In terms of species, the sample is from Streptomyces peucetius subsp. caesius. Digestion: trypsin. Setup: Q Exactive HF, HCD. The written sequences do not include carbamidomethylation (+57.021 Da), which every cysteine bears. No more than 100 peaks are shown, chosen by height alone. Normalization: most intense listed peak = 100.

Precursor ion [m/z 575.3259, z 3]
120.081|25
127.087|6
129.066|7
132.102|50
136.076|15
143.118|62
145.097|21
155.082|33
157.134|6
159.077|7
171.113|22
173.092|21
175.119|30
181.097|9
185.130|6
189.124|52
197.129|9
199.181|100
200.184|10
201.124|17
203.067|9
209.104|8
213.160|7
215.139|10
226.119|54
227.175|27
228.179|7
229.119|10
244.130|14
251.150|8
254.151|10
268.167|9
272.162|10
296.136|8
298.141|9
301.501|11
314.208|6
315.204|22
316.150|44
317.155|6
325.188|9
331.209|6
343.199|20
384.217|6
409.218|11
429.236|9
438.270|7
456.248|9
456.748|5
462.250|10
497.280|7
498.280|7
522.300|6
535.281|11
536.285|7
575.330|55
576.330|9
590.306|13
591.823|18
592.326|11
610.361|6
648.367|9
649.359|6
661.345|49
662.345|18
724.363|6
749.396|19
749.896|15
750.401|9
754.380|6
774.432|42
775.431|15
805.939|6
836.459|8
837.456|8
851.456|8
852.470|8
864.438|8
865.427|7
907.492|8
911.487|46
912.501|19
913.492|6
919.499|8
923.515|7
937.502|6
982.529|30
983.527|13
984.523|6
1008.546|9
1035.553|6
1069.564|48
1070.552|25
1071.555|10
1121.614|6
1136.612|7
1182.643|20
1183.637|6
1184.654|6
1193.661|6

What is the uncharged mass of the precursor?
By the relation M = (m/z − 1.00728) × 3, M is 1722.956 Da.

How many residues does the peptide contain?
16 residues in total.

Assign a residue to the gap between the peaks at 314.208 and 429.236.
The residue mass of aspartate (D) is 115.027, which matches the gap of 115.028.

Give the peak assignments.
175.12 → y1 +R
331.21 → y3 +GV
462.25 → y4 +M
590.31 → y5 +Q
661.35 → y6 +A
774.43 → y7 +L
911.49 → y8 +H
456.25 → y8++
982.53 → y9 +A
1069.56 → y10 +S
535.28 → y10++
1182.64 → y11 +L
591.82 → y11++
648.37 → y12++ +I
749.40 → y14++ +SD
805.94 → y15++ +L
227.18 → b2 +LL
314.21 → b3 +S
429.24 → b4 +D
199.18 → a2
254.15 → int(LSA-H2O)
272.16 → int(LSA)
296.14 → int(SAH)
298.14 → int(LSD-H2O)
316.15 → int(LSD)
409.22 → int(LSAH)
200.18 → a2 iso1
228.18 → b2 iso1
317.16 → int(LSD) iso1
456.75 → y8++ iso1
592.33 → y11++ iso1
662.35 → y6 iso1
749.90 → y14++ iso1
750.40 → y14++ iso2
775.43 → y7 iso1
983.53 → y9 iso1
984.52 → y9 iso2
1183.64 → y11 iso1

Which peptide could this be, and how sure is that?
LLSDILSAHLAQMGVR (99%)

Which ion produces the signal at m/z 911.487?
What appears at m/z 911.487 is y8, namely the last 8 residues (HLAQMGVR), charge 1+.

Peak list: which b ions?
b2, b3 and b4.

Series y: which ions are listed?
y1, y3, y4, y5, y6, y7, y8, y9, y10, y11, y12, y14 and y15.